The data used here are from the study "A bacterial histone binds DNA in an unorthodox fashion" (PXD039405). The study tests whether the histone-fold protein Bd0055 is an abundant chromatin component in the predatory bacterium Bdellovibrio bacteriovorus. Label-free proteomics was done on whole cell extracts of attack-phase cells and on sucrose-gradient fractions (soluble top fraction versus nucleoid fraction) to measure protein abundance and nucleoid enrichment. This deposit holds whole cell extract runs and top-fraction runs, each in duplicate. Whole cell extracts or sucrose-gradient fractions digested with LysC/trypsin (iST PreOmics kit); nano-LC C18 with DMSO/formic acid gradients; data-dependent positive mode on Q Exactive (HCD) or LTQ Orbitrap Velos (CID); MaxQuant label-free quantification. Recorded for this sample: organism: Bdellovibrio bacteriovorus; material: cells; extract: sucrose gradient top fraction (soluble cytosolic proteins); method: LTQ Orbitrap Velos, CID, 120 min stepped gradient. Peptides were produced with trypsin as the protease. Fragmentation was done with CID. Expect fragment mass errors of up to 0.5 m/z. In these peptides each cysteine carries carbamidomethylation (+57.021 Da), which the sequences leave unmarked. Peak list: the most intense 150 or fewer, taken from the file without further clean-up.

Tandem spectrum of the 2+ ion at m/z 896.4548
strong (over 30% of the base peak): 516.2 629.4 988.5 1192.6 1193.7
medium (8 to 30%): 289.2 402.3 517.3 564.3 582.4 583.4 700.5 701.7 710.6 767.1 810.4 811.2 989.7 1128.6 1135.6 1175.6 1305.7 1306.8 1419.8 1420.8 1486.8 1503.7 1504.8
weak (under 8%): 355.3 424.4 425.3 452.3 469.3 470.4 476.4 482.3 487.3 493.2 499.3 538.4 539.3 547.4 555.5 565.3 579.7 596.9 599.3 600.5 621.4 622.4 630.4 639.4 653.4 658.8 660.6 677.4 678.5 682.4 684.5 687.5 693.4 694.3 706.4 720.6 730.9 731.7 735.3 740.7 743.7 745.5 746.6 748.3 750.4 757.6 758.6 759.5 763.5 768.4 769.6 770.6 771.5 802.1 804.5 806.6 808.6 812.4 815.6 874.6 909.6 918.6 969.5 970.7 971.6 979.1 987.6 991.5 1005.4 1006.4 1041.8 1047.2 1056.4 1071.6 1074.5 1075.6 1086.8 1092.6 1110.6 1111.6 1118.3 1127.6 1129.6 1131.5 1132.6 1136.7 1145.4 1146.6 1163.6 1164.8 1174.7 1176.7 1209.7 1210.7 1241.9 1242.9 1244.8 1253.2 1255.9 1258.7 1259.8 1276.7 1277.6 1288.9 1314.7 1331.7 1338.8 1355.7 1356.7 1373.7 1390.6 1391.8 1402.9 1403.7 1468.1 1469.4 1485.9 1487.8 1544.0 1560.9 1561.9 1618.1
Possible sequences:
1) TASINLGM(+15.99)NSSALNIGGR [0.99]
Mods: oxidation on M8
Theoretical neutral mass: 1790.8945 Da
Precursor mass error: +0.3 ppm
Intensity explained: 67%
Source protein: Outer membrane protein beta-barrel domain-containing protein (Bd3340, Q6MI35)
Assigned peaks: y3 at 289.2; b4-H2O at 355.3; y4 at 402.3; b5-H2O at 469.3; b5-NH3 at 470.4; b5 at 487.3; y5-NH3 at 499.3; y5 at 516.2; y5+i at 517.3; b6-H2O at 582.4; b6 at 600.5; y6 at 629.4; y6+i at 630.4; b7-H2O at 639.4; y7-H2O at 682.4; y7 at 700.5; y14^2 at 710.6; y15^2 at 767.1; b8 at 804.5; y16^2 at 810.4; y9 at 874.6; y10-NH3 at 971.6; b10-H2O at 987.6; y10 at 988.5; y10+i at 989.7; b10 at 1005.4; b10+i at 1006.4; b11-H2O at 1074.5; b11-NH3 at 1075.6; b11 at 1092.6; y11 at 1135.6; y11+i at 1136.7; b12 at 1163.6; b12+i at 1164.8; y12-H2O at 1174.7; y12-NH3 at 1175.6; y12-NH3+i at 1176.7; y12 at 1192.6; y12+i at 1193.7; b13-H2O at 1258.7; b13-H2O+i at 1259.8; b13 at 1276.7; b13+i at 1277.6; y13 at 1305.7; y13+i at 1306.8; b14-NH3 at 1373.7; b14 at 1390.6; b14+i at 1391.8; y14 at 1419.8; y14+i at 1420.8; b15-NH3 at 1486.8; b15-NH3+i at 1487.8; b15 at 1503.7; b15+i at 1504.8; b16 at 1560.9; b16+i at 1561.9